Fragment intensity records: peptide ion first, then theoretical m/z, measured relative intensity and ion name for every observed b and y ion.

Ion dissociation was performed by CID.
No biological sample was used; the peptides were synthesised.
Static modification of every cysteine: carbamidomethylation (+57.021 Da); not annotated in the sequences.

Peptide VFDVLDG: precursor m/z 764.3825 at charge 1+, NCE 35
247.144; I=200 [b_2] | 362.171; I=3201 [b_3] | 403.219; I=300 [y_4] | 461.239; I=3999 [b_4] | 518.246; I=500 [y_5] |
574.324; I=10000 [b_5] | 689.350; I=8398 [b_6]

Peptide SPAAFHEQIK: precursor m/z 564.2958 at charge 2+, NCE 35
185.092; I=851 [b_2] | 256.129; I=2554 [b_3] | 260.197; I=851 [y_2] | 327.166; I=2766 [b_4] | 370.672; I=638 [b_7++] |
388.255; I=851 [y_3] | 401.216; I=851 [y_6++] | 434.701; I=638 [b_8++] | 436.735; I=1702 [y_7++] | 472.253; I=5747 [y_8++] |
474.235; I=2128 [b_5] | 491.243; I=425 [b_9++] | 517.298; I=3831 [y_4] | 520.780; I=4680 [y_9++] | 611.294; I=1489 [b_6] |
654.357; I=7236 [y_5] | 740.336; I=1489 [b_7] | 801.425; I=10000 [y_6] | 868.395; I=2128 [b_8] | 872.462; I=6597 [y_7] |
943.500; I=4043 [y_8] | 981.479; I=5107 [b_9]

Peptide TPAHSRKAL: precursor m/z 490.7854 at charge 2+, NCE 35
199.108; I=641 [b_2] | 203.139; I=256 [y_2] | 270.145; I=641 [b_3] | 331.234; I=385 [y_3] | 356.217; I=5000 [y_6++] |
389.720; I=3076 [b_7++] | 391.735; I=6538 [y_7++] | 407.204; I=897 [b_4] | 425.238; I=10000 [b_8++] | 440.262; I=4487 [y_8++] |
574.367; I=2179 [y_5] | 650.337; I=256 [b_6] | 711.426; I=3333 [y_6] | 782.463; I=1410 [y_7]

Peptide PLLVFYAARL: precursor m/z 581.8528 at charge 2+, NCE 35
211.144; I=1400 [b_2] | 288.203; I=400 [y_2] | 297.174; I=200 [y_5++] | 324.228; I=2400 [b_3] | 359.240; I=700 [y_3] |
420.242; I=200 [y_7++] | 423.297; I=2300 [b_4] | 430.277; I=1200 [y_4] | 476.784; I=400 [y_8++] | 516.305; I=10000 [b_9++] |
533.326; I=600 [y_9++] | 570.365; I=1500 [b_5] | 593.341; I=2400 [y_5] | 733.428; I=900 [b_6] | 740.409; I=5601 [y_6] |
804.465; I=600 [b_7] | 839.477; I=2500 [y_7] | 875.503; I=500 [b_8] | 952.561; I=2900 [y_8] | 1031.604; I=200 [b_9] |
1065.646; I=200 [y_9]

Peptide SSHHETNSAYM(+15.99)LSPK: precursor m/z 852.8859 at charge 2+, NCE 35
244.166; I=769 [y_2] | 312.130; I=1538 [b_3] | 331.198; I=1154 [y_3] | 444.282; I=385 [y_4] | 449.189; I=1538 [b_4] |
578.232; I=2693 [b_5] | 591.317; I=1538 [y_5] | 631.249; I=385 [b_11++] | 679.279; I=1923 [b_6] | 687.791; I=1923 [b_12++] |
697.324; I=6152 [y_12++] | 731.307; I=769 [b_13++] | 754.380; I=1154 [y_6] | 765.854; I=10000 [y_13++] | 779.833; I=769 [b_14++] |
793.322; I=1154 [b_7] | 809.370; I=1923 [y_14++] | 825.417; I=1923 [y_7] | 912.450; I=1154 [y_8] | 951.391; I=769 [b_9] |
1026.492; I=2693 [y_9] | 1114.455; I=1538 [b_10] | 1127.540; I=5771 [y_10] | 1256.583; I=5386 [y_11] | 1261.490; I=1154 [b_11] |
1374.574; I=1923 [b_12] | 1393.642; I=5386 [y_12] | 1461.606; I=1923 [b_13]

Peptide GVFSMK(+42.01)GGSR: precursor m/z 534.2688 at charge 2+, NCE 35
157.097; I=200 [b_2] | 175.119; I=500 [y_1] | 262.151; I=1000 [y_2] | 273.653; I=100 [y_5++] | 304.166; I=1000 [b_3] |
319.172; I=800 [y_3] | 339.174; I=300 [y_6++] | 375.186; I=200 [b_7++] | 376.194; I=5698 [y_4] | 382.690; I=200 [y_7++] |
391.198; I=900 [b_4] | 447.213; I=1500 [b_9++] | 456.224; I=10000 [y_8++] | 505.758; I=1300 [y_9++] | 522.238; I=1600 [b_5] |
546.299; I=4099 [y_5] | 677.340; I=2500 [y_6] | 692.344; I=3301 [b_6] | 749.365; I=800 [b_7] | 764.372; I=4299 [y_7] |
806.387; I=1200 [b_8] | 893.419; I=700 [b_9] | 911.440; I=1700 [y_8]

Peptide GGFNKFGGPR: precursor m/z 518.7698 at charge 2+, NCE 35
175.119; I=400 [y_1] | 262.119; I=300 [b_3] | 272.172; I=1200 [y_2] | 329.193; I=1899 [y_3] | 354.677; I=300 [b_7++] |
376.162; I=100 [b_4] | 383.188; I=300 [b_8++] | 386.215; I=5200 [y_4] | 388.214; I=3201 [y_7++] | 461.748; I=10000 [y_8++] |
490.259; I=3999 [y_9++] | 504.257; I=4700 [b_5] | 533.283; I=7798 [y_5] | 651.325; I=3301 [b_6] | 661.378; I=100 [y_6] |
708.346; I=1100 [b_7] | 765.368; I=900 [b_8] | 775.421; I=1801 [y_7] | 862.421; I=200 [b_9] | 922.489; I=100 [y_8]